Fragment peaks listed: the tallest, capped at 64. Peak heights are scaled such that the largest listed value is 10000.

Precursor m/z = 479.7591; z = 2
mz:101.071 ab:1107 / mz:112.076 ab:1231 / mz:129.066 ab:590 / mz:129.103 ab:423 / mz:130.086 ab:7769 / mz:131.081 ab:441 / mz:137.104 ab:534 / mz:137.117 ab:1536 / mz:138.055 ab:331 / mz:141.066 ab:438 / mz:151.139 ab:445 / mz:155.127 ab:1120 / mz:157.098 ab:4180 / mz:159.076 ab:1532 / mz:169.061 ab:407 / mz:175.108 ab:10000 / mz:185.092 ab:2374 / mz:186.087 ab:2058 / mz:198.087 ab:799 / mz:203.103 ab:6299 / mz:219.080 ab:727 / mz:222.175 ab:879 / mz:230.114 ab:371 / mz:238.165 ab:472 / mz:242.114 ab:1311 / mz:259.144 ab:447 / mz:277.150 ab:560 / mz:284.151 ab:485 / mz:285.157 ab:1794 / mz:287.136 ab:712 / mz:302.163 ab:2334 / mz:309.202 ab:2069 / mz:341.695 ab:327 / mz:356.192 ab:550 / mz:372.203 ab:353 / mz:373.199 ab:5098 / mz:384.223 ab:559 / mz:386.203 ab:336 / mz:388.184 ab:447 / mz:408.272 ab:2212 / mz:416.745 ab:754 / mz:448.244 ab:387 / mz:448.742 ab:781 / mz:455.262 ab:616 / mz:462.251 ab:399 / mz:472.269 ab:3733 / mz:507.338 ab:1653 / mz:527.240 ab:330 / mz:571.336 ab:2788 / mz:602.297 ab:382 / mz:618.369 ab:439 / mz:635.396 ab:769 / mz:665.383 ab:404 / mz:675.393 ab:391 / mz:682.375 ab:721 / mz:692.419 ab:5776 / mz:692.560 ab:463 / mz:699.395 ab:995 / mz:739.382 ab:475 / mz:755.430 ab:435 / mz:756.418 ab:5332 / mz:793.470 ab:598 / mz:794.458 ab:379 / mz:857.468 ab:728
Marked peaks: y1 155.127, y2 302.163, y3 373.199, y4 472.269, y5 571.336, y6 699.395, y7 756.418, y8 857.468, b2 203.103, b4 388.184, y1-H2O 137.117, y2-CH4SO 238.165, y2-H2O 284.151, y3-CH4SO 309.202, y4-CH4SO 408.272, y5-CH4SO 507.338, y6-CH4SO 635.396, y6-NH3 682.375, y7-CH4SO 692.419, y8-CH4SO 793.470, b2-H2O 185.092, b3-H2O 242.114, a2 175.108, int. TG-CO 131.081, int. TG-H2O 141.066, int. TG 159.076, int. GQ 186.087, int. AM[Oxidation] 219.080, int. GQV 285.157, int. TGQ 287.136, int. GQVV 384.223, int. TGQV 386.203, Imm-Q 101.071
Top hit: TTGQVVAM[Oxidation]K[Label:13C(6)15N(2)] [firm]
Modified residues: oxidation on M8 and a heavy SILAC label on K9; Formula: C33[13C]6H71N9[15N]2O14S; Error: -0.9 ppm; Share of listed intensity explained: 72%; Bond coverage: 8 of 8; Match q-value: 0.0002; Species: Homo sapiens; Precursor neutral mass: 957.504 Da; Residues whose order the peaks leave open: none

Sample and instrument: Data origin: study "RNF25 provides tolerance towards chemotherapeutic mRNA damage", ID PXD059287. The sample was sourced from Homo sapiens. Sample conditions: strain: HAP1; material: cells; dose: 5 µM; time: 4 hours; extract: diGly (ubiquitin remnant) peptide enrichment. Proteins were digested with trypsin. Fragment spectra were generated by HCD and measured on Q Exactive Plus.